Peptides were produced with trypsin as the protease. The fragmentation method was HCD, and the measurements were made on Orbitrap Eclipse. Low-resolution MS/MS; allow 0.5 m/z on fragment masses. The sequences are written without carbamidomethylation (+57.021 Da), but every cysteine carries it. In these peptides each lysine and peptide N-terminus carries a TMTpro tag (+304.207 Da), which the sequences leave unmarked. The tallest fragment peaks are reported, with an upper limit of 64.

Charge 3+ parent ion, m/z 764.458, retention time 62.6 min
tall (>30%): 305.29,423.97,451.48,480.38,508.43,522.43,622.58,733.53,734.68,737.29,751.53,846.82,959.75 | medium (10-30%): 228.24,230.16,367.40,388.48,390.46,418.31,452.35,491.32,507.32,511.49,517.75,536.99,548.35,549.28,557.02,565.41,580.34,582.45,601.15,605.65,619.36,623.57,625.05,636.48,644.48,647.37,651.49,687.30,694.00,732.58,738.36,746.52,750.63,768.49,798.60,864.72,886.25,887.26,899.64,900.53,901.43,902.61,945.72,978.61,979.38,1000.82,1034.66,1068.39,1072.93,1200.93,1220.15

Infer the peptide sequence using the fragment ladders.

The neutral mass of the precursor (m/z 764.458, 3+) is 2290.352 Da.

We read the y series from the C-terminus, starting from water plus a proton (19.018):
y1 451.48: +432.46 = K(+304.21)
y2 508.43: +56.95 = G
y3 622.58: +114.15 = N
y4 751.53: +128.95 = E
y5 864.72: +113.19 = L/I
y6 978.61: +113.89 = N
From the final y ion to the whole peptide (MH+): 1312.75 = a gap (residues unknown)

b-ion ladder, read starting at the N-terminus, from a single proton (1.007):
b1 418.31: +417.30 = L/I with the terminal +304.21
b3 619.36: +201.05 = maybe N + S; order not shown
b4 733.53: +114.17 = N
b5 846.82: +113.29 = L/I
b6 959.75: +112.93 = L/I
b7 1072.93: +113.18 = L/I
b 1200.93: +128.00 = maybe Q, or A + G; order not shown

The complement of y 978.61 lies 112.83 from b 1200.93: L/I

The steps fix L<201.05>NLLL<128.00>LNLENGK, where a mass stands for residues that they leave open. I and L are not distinguished.

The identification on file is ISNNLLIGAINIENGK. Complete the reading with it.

201.05 Da is SN, whose residues add up to 201.075.
128.00 Da is GA, whose residues add up to 128.059.
Total: 2290.351 Da calculated, 2290.352 Da from the precursor.

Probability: 0.99
Peak annotations: b4 = 733.53 | b5 2+ = 423.97 | y1 = 451.48 | b5 = 846.82 | b6 = 959.75 | y4 = 751.53 | y2 = 508.43 | y3 = 622.58 | b4 iso1 = 734.68 | b1 = 418.31 | y6 = 978.61 | b7 = 1072.93 | b9 = 1200.93 | y1 iso1 = 452.35 | b8 2+ = 565.41 | a1 = 390.46 | y3 iso1 = 623.57 | b9 2+ = 601.15 | y5 = 864.72 | b3 = 619.36